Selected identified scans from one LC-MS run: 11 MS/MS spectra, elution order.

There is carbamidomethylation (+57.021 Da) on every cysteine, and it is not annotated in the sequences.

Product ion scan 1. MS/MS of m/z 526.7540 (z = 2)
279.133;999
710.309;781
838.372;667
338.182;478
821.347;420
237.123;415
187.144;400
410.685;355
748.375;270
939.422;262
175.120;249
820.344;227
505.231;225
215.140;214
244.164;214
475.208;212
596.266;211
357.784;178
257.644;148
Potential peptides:
- LTQNEEYR	near certain, 99%
Theoretical neutral mass: 1051.4934 Da
Intensity explained: 58%
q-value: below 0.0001
Protein: Tetratricopeptide repeat protein (aq_1989, O67796)
Residues: 523-530
Organism: Aquifex aeolicus
Peak assignments:
175.120	y1
338.182	y2
596.266	y4
710.309	y5
838.372	y6
939.422	y7
215.140	b2
821.347	y6-NH3
410.685	y6-H2O++
187.144	a2

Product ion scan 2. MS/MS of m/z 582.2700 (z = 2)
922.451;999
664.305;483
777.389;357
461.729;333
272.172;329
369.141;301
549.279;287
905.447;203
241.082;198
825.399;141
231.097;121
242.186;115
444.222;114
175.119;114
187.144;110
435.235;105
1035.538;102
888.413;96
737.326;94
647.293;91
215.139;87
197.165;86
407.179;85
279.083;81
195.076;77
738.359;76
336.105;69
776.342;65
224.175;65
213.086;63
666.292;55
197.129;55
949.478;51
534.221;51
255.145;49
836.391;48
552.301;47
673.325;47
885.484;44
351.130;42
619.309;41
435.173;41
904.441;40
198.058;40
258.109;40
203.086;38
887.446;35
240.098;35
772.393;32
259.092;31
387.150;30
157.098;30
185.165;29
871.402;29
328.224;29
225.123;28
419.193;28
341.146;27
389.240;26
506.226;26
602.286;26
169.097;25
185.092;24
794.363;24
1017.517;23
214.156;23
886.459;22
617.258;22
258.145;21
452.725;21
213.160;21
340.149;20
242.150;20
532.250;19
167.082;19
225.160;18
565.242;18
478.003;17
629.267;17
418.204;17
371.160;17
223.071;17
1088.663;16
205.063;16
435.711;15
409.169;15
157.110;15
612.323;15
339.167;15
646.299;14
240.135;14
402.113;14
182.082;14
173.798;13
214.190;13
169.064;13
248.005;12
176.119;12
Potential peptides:
- EEQLDNYPR	near certain, 99%
Theoretical neutral mass: 1162.5255 Da
Intensity explained: 40%
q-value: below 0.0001
Protein: Reverse gyrase 2 (rgy2, O67226)
Residues: 441-449
Organism: Aquifex aeolicus
Peak assignments:
175.119	y1
272.172	y2
435.235	y3
549.279	y4
664.305	y5
777.389	y6
905.447	y7
259.092	b2
387.150	b3
157.110	y1-H2O
255.145	y2-NH3
418.204	y3-NH3
532.250	y4-NH3
646.299	y5-H2O
888.413	y7-NH3
444.222	y7-H2O++
241.082	b2-H2O
369.141	b3-H2O
231.097	a2
506.226	int. LDNY
Further peaks fit a co-eluting peptide: KLPSGEYLEK/2 at m/z 582.32, with b2 242.186, y3 389.240, y4 552.301, y7 825.399, y8 922.451, y9 1035.538

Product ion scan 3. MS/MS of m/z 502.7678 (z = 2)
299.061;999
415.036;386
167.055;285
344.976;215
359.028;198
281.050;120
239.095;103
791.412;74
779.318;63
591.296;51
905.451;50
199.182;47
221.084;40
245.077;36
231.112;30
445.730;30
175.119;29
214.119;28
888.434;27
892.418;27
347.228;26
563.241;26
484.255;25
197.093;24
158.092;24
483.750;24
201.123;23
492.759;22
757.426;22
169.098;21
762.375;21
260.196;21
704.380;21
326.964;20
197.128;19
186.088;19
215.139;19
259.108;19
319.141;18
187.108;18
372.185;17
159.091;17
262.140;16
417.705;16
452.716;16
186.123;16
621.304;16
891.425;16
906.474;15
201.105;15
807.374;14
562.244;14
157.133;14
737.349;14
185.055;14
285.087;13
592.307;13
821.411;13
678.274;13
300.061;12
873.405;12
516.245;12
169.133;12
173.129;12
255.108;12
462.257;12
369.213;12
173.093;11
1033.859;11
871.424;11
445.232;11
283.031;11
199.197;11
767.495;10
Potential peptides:
- VNSLEDSLK	very likely, 90%
Theoretical neutral mass: 1003.5186 Da
Intensity explained: 10%
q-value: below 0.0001
Protein: NurA domain-containing protein (aq_977, O67105)
Residues: 101-109
Organism: Aquifex aeolicus
Peak assignments:
260.196	y2
347.228	y3
462.257	y4
591.296	y5
704.380	y6
791.412	y7
905.451	y8
214.119	b2
445.232	y4-NH3
888.434	y8-NH3
197.093	b2-NH3
186.123	a2

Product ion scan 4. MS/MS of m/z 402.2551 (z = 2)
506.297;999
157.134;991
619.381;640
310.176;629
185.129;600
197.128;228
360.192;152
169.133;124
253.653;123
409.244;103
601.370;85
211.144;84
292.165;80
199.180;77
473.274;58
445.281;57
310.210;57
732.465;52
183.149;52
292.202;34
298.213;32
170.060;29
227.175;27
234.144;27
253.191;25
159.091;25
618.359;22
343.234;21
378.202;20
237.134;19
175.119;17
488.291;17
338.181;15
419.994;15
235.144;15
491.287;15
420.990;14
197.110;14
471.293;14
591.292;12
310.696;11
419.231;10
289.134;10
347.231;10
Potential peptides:
- ALLPVYK	near certain, 99%
Theoretical neutral mass: 802.4953 Da
Intensity explained: 90%
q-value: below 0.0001
Protein: 5-methyltetrahydropteroyltriglutamate--homocysteine methyltransferase (metE, O67606)
Residues: 189-195
Organism: Aquifex aeolicus
Peak assignments:
310.176	y2
409.244	y3
506.297	y4
253.653	y4++
619.381	y5
732.465	y6
185.129	b2
298.213	b3
292.165	y2-H2O
157.134	a2
169.133	int. PV-CO
183.149	int. LP-CO
197.128	int. PV
199.180	int. LL-CO
211.144	int. LP
227.175	int. LL
310.210	int. LPV
360.192	int. PVY
473.274	int. LPVY

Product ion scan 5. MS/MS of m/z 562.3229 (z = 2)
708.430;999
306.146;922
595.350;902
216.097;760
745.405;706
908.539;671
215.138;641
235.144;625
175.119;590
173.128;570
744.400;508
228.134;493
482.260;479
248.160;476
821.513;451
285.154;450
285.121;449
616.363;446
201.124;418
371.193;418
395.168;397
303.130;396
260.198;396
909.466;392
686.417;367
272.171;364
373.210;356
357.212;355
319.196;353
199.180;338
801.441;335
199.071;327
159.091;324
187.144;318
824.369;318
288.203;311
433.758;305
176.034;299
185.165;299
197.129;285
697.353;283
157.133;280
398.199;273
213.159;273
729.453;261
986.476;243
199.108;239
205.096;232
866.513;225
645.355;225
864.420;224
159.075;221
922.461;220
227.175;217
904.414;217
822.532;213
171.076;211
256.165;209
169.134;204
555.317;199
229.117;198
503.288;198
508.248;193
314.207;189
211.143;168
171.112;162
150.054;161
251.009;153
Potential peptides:
- TNSLILYATK	near certain, 99%
Theoretical neutral mass: 1122.6285 Da
Intensity explained: 28%
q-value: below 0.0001
Protein: General secretion pathway protein D (gspD, O67320)
Residues: 307-316
Organism: Aquifex aeolicus
Peak assignments:
248.160	y2
319.196	y3
482.260	y4
595.350	y5
708.430	y6
821.513	y7
908.539	y8
216.097	b2
303.130	b3
503.288	y9-NH3++
199.071	b2-NH3
285.121	b3-H2O
398.199	b4-H2O
314.207	int. SLI

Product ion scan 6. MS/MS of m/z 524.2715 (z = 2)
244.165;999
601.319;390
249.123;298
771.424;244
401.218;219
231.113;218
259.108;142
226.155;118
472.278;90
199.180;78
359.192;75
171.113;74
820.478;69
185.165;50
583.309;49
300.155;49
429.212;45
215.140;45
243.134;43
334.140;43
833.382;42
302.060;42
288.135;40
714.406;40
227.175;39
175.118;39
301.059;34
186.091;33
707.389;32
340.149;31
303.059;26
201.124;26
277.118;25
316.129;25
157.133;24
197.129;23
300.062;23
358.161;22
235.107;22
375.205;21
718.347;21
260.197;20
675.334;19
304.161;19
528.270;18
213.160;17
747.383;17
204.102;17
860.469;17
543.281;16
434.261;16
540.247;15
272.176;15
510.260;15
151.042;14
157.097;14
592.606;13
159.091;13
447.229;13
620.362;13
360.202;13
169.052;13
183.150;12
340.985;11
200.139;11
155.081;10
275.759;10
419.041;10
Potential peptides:
- EFGIEIDPK	near certain, 99%
Theoretical neutral mass: 1046.5284 Da
Intensity explained: 66%
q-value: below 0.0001
Protein: (R)-citramalate synthase (cimA, O66682)
Residues: 346-354
Organism: Aquifex aeolicus
Peak assignments:
244.165	y2
359.192	y3
472.278	y4
601.319	y5
714.406	y6
771.424	y7
277.118	b2
334.140	b3
447.229	b4
226.155	y2-H2O
583.309	y5-H2O
259.108	b2-H2O
316.129	b3-H2O
429.212	b4-H2O
249.123	a2
171.113	int. GI
215.140	int. IE-CO
243.134	int. IE
300.155	int. GIE
340.149	int. EID-H2O
358.161	int. EID
Further peaks fit a co-eluting peptide: LLLSSVSSLK/2 at m/z 523.83, with b2 227.175, y2 260.197, y4 434.261, y6 620.362, y7 707.389, y8 820.478

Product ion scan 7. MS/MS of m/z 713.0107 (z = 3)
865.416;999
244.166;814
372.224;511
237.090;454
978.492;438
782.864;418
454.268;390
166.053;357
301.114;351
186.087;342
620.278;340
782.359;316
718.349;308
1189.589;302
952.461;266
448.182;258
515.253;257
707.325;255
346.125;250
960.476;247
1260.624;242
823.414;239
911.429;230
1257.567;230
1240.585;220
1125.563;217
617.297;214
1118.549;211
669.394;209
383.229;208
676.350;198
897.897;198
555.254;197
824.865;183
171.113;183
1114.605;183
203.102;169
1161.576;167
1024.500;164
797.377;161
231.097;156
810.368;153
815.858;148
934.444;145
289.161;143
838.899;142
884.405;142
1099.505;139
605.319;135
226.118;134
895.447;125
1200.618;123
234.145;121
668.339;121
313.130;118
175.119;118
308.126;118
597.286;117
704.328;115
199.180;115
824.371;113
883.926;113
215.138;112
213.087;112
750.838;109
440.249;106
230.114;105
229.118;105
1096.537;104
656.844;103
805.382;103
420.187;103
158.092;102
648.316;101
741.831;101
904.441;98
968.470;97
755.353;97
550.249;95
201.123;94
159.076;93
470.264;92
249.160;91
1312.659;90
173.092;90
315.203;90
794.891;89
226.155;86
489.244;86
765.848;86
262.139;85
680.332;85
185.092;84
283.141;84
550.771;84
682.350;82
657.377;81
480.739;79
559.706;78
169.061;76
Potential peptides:
- VGDKEEFVHENESFFVPK	very likely, 90%
Theoretical neutral mass: 2136.0164 Da
Intensity explained: 13%
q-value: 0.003
Protein: mannose-1-phosphate guanylyltransferase (xanB, O66852)
Residues: 402-419
Organism: Aquifex aeolicus
Peak assignments:
244.166	y2
1096.537	y9
617.297	y10++
805.382	b7
904.441	b8
707.325	b12++
750.838	b13++
824.371	b14++
897.897	b15++
226.155	y2-H2O
741.831	b13-H2O++
815.858	b14-NH3++

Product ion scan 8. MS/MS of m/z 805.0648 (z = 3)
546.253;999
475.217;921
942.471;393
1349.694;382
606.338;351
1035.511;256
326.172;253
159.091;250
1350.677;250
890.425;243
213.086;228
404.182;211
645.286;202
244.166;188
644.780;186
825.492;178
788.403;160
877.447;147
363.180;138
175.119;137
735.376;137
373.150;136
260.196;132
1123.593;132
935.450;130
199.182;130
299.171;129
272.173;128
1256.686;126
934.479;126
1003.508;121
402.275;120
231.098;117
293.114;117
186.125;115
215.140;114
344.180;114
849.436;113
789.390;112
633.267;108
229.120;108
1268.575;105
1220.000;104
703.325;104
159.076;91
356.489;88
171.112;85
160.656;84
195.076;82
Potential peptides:
- ETIWGEYGKPEFQLEPAGHPK	very likely, 90%
Theoretical neutral mass: 2412.1750 Da
Intensity explained: 34%
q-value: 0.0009
Protein: Sulfur oxygenase reductase (sor, O66762)
Residues: 253-273
Organism: Aquifex aeolicus
Peak assignments:
244.166	y2
606.338	y6
735.376	y7
1123.593	y10
1349.694	y12
849.436	y15++
942.471	y17++
1035.511	y18++
231.098	b2
344.180	b3
213.086	b2-H2O
326.172	b3-H2O
363.180	int. PAGH
373.150	int. WGE
159.091	immonium W

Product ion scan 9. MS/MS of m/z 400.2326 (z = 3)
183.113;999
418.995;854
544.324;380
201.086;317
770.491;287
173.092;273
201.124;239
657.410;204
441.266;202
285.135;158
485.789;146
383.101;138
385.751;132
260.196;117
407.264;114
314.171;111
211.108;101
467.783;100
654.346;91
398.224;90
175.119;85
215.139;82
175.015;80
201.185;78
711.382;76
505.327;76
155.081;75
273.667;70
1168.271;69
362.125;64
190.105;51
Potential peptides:
- EVAELIHFLK	near certain, 99%
Theoretical neutral mass: 1197.6758 Da
Intensity explained: 35%
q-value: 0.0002
Protein: 3-deoxy-D-manno-octulosonate 8-phosphate phosphatase (aq_2171, O67920)
Residues: 152-161
Organism: Aquifex aeolicus
Peak assignments:
260.196	y2
407.264	y3
544.324	y4
657.410	y5
770.491	y6
385.751	y6++
485.789	y8++
441.266	y7-H2O++
211.108	b2-H2O
201.124	a2
314.171	int. AEL

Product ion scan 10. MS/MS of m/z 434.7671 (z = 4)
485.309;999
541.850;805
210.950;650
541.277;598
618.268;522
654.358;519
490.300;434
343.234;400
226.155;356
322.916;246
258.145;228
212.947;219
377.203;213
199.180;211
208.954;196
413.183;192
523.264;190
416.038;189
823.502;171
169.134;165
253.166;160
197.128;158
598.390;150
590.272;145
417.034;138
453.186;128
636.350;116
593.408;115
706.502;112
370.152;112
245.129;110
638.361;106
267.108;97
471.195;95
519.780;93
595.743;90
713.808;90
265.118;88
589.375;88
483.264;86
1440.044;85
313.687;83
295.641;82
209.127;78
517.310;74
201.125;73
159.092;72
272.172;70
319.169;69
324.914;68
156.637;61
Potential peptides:
- KPWEIIIRPIITEK	very likely, 90%
Theoretical neutral mass: 1735.0396 Da
Intensity explained: 43%
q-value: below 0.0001
Protein: Large ribosomal subunit protein uL23 (rplW, O66433)
Residues: 5-18
Organism: Aquifex aeolicus
Peak assignments:
377.203	y3
485.309	y8++
541.850	y9++
598.390	y10++
226.155	b2
541.277	b4
654.358	b5
258.145	y2-H2O
209.127	b2-NH3
523.264	b4-H2O
636.350	b5-H2O
319.169	b5-NH3++
413.183	int. PWE
159.092	immonium W
Further peaks fit a co-eluting peptide: EHFGFPVFPVK/3 at m/z 435.23, with b2 267.108, y3 343.234, b4 471.195, y4 490.300, y5 589.375, b5 618.268

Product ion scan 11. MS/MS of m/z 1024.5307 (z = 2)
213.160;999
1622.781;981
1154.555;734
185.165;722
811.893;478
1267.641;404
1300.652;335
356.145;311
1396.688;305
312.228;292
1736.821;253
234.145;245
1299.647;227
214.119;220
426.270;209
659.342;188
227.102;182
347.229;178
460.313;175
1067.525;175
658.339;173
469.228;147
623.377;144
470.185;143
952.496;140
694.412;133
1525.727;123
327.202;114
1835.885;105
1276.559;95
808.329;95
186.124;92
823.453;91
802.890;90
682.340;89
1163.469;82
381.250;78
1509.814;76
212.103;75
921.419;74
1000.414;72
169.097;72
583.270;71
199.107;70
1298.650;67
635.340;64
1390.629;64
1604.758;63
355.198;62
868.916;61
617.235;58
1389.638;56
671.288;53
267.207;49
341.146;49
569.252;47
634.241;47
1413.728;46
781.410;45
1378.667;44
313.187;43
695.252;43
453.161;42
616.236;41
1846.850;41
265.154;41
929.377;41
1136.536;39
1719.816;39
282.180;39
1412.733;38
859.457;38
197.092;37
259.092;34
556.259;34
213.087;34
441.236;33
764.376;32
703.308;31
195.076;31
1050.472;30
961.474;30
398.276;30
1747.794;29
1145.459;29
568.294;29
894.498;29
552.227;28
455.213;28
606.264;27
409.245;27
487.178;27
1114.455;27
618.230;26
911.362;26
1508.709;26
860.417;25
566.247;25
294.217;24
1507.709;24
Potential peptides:
- VIVNPEEISDEEAYLLSK	very likely, 90%
Theoretical neutral mass: 2047.0361 Da
Intensity explained: 74%
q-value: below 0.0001
Protein: Ribonuclease Y (rny, O67622)
Residues: 510-527
Organism: Aquifex aeolicus
Peak assignments:
234.145	y2
347.229	y3
460.313	y4
623.377	y5
694.412	y6
823.453	y7
952.496	y8
1067.525	y9
1154.555	y10
1267.641	y11
1396.688	y12
1525.727	y13
1622.781	y14
811.893	y14++
1736.821	y15
868.916	y15++
1835.885	y16
213.160	b2
312.228	b3
426.270	b4
781.410	b7
894.498	b8
1136.536	y10-H2O
1378.667	y12-H2O
1507.709	y13-H2O
1508.709	y13-NH3
1604.758	y14-H2O
802.890	y14-H2O++
294.217	b3-H2O
409.245	b4-NH3
635.340	b6-NH3
764.376	b7-NH3
185.165	a2
398.276	a4
186.124	int. VN-CO
199.107	int. PE-CO
212.103	int. NP
214.119	int. VN
227.102	int. PE
259.092	int. EE
327.202	int. IVN
341.146	int. NPE
356.145	int. PEE
469.228	int. PEEI
470.185	int. NPEE
556.259	int. PEEIS
671.288	int. PEEISD

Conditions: The material is from Aquifex aeolicus. Shotgun proteomic profiling of the chemolithoautotrophic hyperthermophile Aquifex aeolicus grown on hydrogen, thiosulfate and CO2, to check which carbon fixation enzymes (reverse TCA cycle, putative Wood-Ljungdahl-like pathway) are produced. These two runs are duplicate total-protein extracts prepared with the S-Trap method; there is no experimental contrast. The enzyme used for digestion was trypsin. Recorded with HCD fragmentation (instrument: Q Exactive).